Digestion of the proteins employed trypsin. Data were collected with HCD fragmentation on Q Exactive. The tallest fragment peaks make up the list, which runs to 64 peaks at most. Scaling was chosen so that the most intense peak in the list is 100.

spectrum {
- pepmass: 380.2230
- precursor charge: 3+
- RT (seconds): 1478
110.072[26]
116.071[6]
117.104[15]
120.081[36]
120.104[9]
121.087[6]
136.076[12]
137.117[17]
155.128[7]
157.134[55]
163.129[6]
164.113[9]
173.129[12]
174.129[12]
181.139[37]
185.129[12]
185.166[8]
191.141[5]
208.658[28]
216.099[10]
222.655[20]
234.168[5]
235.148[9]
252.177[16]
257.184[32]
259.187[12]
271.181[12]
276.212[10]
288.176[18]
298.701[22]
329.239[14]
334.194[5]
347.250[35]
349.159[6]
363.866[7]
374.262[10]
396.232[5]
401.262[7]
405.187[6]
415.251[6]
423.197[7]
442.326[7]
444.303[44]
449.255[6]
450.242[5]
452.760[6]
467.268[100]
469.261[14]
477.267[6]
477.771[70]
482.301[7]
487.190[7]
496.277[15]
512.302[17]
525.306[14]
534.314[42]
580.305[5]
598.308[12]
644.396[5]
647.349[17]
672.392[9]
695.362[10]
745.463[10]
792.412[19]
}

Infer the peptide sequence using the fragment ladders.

The precursor at m/z 380.2230, charge 3+, has a neutral mass of 1137.647 Da.

The y ions, taken from the C-terminus, build up from water plus a proton (19.018):
y1 181.139: +162.121 = R(+6.02)
y2 252.177: +71.038 = A
y4 467.268: +215.091 = a mass that would fit N + T, or Q + S
y5 598.308: +131.040 = M
y6 695.362: +97.054 = P
y7 792.412: +97.050 = P
Subtracting the last y ion from MH+: 346.24 = residues not identified by this step

b ions in order from the N-terminus, measured from a proton (1.007):
b2 185.129: +184.122 = a mass that would fit A + L/I
b3 347.250: +162.121 = R(+6.02)
b4 444.303: +97.053 = P
b6 672.392: +228.089 = a mass that would fit M + P, or N + N

Sequence with mass gaps: [gap 184.122]R(+6)PPM[gap 215.091]AR(+6).

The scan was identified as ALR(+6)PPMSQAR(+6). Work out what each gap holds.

Gap 184.122 -> AL (184.121)
Gap 215.091 -> SQ (215.091)
The whole peptide comes to 1137.648 Da, against 1137.647 measured.

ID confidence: 99%
Fragment ions: {"157.13": "a2", "163.13": "y1-H2O", "164.11": "y1-NH3", "174.13": "b3^2", "181.14": "y1", "185.13": "b2", "216.10": "internal SQ", "222.66": "b4^2", "234.17": "y2-H2O", "235.15": "y2-NH3", "252.18": "y2", "271.18": "b5^2", "276.21": "internal LR(+6)", "329.24": "b3-H2O", "347.25": "b3", "444.30": "b4", "449.26": "y4-H2O", "450.24": "y4-NH3", "467.27": "y4", "469.26": "y8-NH3^2", "477.77": "y8^2", "525.31": "y9-H2O^2", "534.31": "y9^2", "598.31": "y5", "672.39": "b6", "695.36": "y6", "792.41": "y7"}